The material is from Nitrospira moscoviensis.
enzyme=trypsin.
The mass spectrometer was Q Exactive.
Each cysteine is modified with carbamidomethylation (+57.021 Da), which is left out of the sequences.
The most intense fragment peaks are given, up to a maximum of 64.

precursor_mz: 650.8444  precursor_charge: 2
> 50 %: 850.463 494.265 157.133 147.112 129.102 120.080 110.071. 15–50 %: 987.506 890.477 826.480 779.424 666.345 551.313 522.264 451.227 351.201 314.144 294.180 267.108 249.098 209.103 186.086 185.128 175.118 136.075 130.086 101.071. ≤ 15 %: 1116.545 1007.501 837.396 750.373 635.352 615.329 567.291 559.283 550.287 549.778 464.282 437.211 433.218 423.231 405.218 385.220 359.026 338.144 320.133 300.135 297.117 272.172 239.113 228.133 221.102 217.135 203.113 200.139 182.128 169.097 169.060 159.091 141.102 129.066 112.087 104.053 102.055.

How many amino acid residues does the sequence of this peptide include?
The peptide has 12 residues.

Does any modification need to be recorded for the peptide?
No, none.

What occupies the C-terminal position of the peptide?
Lysine (K)

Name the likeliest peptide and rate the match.
1. AIEHALDSLGFK - secure, 99%

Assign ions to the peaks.
y1 +K at 147.11, y2 +F at 294.18, y3 +G at 351.20, y4 +L at 464.28, y5 +S at 551.31, y6 +D at 666.35, y7 +L at 779.42, y8 +A at 850.46, y9 +H at 987.51, y9++ at 494.27, y10 +E at 1116.55, y11++ +I at 615.33, b2 +AI at 185.13, b4 +EH at 451.23, b5 +A at 522.26, b6 +L at 635.35, b7 +D at 750.37, b8 +S at 837.40, b10 +LG at 1007.50, y1-H2O at 129.10, y1-NH3 at 130.09, y10-H2O++ at 549.78, b4-H2O at 433.22, a2 at 157.13, a4 at 423.23, int. HA at 209.10, int. EH-CO at 239.11, int. EH-H2O at 249.10, int. EH at 267.11, int. EHA-H2O at 320.13, int. EHA at 338.14, int. HALD at 437.21, imm(E) at 102.06, imm(H) at 110.07, imm(F) at 120.08

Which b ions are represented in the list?
b2, b4, b5, b6, b7, b8 and b10.

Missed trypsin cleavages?
Zero missed sites.

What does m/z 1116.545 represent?
Identity of m/z 1116.545: y10 - the last 10 residues (EHALDSLGFK), charge 1+.